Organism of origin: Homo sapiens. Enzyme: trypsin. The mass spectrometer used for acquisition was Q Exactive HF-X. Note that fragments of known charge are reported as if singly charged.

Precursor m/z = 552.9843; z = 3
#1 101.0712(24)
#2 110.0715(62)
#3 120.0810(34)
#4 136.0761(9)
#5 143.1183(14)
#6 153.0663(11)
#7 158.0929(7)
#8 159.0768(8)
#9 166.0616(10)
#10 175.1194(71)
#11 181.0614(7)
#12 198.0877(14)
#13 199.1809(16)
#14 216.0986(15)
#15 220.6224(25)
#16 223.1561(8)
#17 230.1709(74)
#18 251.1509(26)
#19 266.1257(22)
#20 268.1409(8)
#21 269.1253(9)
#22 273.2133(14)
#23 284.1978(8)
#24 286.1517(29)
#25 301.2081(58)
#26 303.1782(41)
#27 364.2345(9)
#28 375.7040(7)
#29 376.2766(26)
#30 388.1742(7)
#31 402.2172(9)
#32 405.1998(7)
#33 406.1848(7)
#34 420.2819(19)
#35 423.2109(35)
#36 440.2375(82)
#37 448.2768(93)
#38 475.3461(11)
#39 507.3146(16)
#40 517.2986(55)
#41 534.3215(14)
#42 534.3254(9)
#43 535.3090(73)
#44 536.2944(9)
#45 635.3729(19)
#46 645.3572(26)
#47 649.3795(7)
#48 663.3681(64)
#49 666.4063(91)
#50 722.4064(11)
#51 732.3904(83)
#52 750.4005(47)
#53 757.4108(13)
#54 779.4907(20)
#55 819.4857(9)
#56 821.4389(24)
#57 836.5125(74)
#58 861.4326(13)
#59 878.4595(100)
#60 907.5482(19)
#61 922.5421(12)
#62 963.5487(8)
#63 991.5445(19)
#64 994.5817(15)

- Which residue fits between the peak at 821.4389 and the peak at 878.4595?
  Taking the difference yields 57.0206, in agreement with glycine (G), residue mass 57.0215.

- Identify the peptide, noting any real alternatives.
  [TMT6plex]-AFSQSAGLILHQR - secure, 99%

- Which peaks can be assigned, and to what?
  y1 (175.1194) | y2 (303.1782) | y3 (440.2375) | y3²⁺ (220.6224) | y5 (666.4063) | y6 (779.4907) | y7 (836.5125) | y8 (907.5482) | y9 (994.5817) | b1 (301.2081) | b2 (448.2768) | b3 (535.3090) | b4 (663.3681) | b5 (750.4005) | b6 (821.4389) | b7 (878.4595) | b8 (991.5445) | y1-NH3 (158.0929) | y2-NH3 (286.1517) | y3-NH3 (423.2109) | y4-NH3 (536.2944) | y5-NH3 (649.3795) | y7-NH3 (819.4857) | b3-H2O (517.2986) | b4-H2O (645.3572) | b5-H2O (732.3904) | b7-NH3 (861.4326) | a1 (273.2133) | a2 (420.2819) | a3 (507.3146) | a4 (635.3729) | a5 (722.4064) | a8 (963.5487) | internal SA (159.0768) | internal SQ-H2O (198.0877) | internal SQ (216.0986) | internal LH-CO (223.1561) | internal LH (251.1509) | internal HQ (266.1257) | internal GLI (284.1978) | internal ILH (364.2345) | Q immonium (101.0712) | H immonium (110.0715) | F immonium (120.0810) | cleaved tag (230.1709)

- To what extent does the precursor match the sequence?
  The mass error is 0.0 ppm, as the calculated m/z is 552.9843.